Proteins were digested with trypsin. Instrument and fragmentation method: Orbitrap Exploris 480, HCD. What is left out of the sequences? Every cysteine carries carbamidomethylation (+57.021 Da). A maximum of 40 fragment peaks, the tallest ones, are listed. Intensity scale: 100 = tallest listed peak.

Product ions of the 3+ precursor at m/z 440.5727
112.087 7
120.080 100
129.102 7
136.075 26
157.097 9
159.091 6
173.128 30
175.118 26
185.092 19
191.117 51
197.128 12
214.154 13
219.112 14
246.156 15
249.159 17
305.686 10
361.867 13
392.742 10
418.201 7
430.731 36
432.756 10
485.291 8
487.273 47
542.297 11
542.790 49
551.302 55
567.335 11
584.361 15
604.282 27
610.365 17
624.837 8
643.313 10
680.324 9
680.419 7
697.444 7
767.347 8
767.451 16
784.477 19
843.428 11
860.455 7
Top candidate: AFQISLEEARR
Estimated confidence: 0.99
Alternatives: none found
Theoretical neutral mass: 1318.6993 Da; Precursor error: -2.3 ppm; Share of listed intensity explained: 55%; Backbone bonds with an ion: 5 of 10
Matched peaks: 175.118: y1, 860.455: y7, 430.731: y7^2, 487.273: y8^2, 551.302: y9^2, 624.837: y10^2, 219.112: b2, 643.313: y5-17, 843.428: y7-17, 542.297: y9-18^2, 542.790: y9-17^2, 191.117: a2, 112.087: immonium R-17, 120.080: immonium F